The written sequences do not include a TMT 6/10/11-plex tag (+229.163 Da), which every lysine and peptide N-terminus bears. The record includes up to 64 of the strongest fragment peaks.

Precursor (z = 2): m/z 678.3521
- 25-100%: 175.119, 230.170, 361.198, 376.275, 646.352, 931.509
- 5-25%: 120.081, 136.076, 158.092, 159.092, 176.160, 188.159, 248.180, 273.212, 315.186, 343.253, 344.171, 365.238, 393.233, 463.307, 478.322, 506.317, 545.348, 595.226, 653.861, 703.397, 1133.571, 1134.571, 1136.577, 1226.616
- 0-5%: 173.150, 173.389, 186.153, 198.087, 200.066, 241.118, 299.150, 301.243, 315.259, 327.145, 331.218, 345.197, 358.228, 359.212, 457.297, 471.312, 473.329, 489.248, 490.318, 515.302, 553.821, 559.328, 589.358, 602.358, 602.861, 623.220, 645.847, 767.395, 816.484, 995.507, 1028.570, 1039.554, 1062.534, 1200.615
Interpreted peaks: 175.119 -> y1 +R; 361.198 -> y2 +W; 393.233 -> b1 +Y; 506.317 -> b2 +I; 767.395 -> b4 +M[+15.9949]N; 995.507 -> b6 +ID; 158.092 -> y1-NH3; 344.171 -> y2-NH3; 589.358 -> b3-CH4SO; 703.397 -> b4-CH4SO; 816.484 -> b5-CH4SO; 931.509 -> b6-CH4SO; 365.238 -> a1; 478.322 -> a2; 646.352 -> precursor-CH4SO²⁺; 136.076 -> imm. Y; 159.092 -> imm. W; 230.170 -> intact tag
Peptide call: YIM[+15.9949]NIDWR
Posterior probability: 98%
Elemental formula: C59[13C]4H95N14[15N]O16S
Calculated monoisotopic mass: 1354.6906 Da
Mass error: -0.7 ppm
Matched intensity: 61%
Cleavages seen: 5 of 7
Precursor neutral mass: 1354.690 Da
Order not shown by the fragments: M3-N4, I5-D6

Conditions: The sample material stems from Drosophila melanogaster. Recorded for this sample: run type: fraction series; strain: w1118; material: thorax (skeletal muscle), male; mixed conditions: age 1 week and 8 weeks; fraction: 9. Enzyme: trypsin. The instrument was Orbitrap Fusion, and the fragmentation method was HCD.